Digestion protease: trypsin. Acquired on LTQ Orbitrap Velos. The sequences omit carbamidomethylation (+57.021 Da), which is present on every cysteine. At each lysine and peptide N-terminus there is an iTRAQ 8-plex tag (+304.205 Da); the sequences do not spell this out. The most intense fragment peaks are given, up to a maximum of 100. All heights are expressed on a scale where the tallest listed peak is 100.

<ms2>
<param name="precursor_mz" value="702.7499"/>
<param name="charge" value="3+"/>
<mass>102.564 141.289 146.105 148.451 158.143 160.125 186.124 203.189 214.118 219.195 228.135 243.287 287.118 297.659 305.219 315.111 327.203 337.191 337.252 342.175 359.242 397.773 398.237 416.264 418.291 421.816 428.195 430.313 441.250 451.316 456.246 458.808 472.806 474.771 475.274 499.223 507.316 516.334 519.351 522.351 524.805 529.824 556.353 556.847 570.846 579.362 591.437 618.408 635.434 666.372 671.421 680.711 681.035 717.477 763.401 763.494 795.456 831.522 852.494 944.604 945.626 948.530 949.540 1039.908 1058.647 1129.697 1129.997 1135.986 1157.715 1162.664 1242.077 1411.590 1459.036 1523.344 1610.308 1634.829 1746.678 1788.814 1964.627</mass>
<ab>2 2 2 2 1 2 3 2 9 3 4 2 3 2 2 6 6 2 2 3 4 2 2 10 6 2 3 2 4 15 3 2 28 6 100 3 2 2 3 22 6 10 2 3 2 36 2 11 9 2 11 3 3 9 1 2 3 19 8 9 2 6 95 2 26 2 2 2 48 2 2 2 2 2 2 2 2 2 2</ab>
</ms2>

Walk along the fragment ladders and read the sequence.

The neutral mass calculated from the precursor m/z 702.7499 and charge 3+ is 2105.228 Da.

y ladder from the C-terminus, baseline water + proton = 19.018:
y1 451.316: +432.298 = K(+304.21)
y2 522.351: +71.035 = A
y3 635.434: +113.083 = L/I
y4 795.456: +160.022 = C(+57.02)
y5 852.494: +57.038 = G
y6 949.540: +97.046 = P
y8 1162.664: +213.124 = a gap consistent with G + R, or N + V
Remainder from the last y ion to MH+: 943.57 = residues left unassigned

b-ion ladder, read starting at the N-terminus, from a single proton (1.007):
b1 418.291: +417.284 = L/I with the terminal +304.21
b2 519.351: +101.060 = T
b3 618.408: +99.057 = V
b4 717.477: +99.069 = V
b5 831.522: +114.045 = N
b6 944.604: +113.082 = L/I
b7 1058.647: +114.043 = N
b8 1157.715: +99.068 = V

For the matched peptide, ITVVNLNVPGCLAK, the calculated mass is 2105.249 Da. The ladders do not distinguish L from I.

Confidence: 0.90
Labelled peaks:
y1 +K	451.32
y2 +A	522.35
y3 +L	635.43
y4 +C	795.46
y4(2+)	398.24
y5 +G	852.49
y6 +P	949.54
y6(2+)	475.27
y7(2+) +V	524.81
y8 +N	1162.66
b1 +I	418.29
b2 +T	519.35
b3 +V	618.41
b4 +V	717.48
b5 +N	831.52
b6 +L	944.60
b7 +N	1058.65
b8 +V	1157.72
VN-CO internal	186.12
VN internal	214.12
NL internal	228.14
PGC internal	315.11
VNL internal	327.20
NLN internal	342.18
PGCL internal	428.20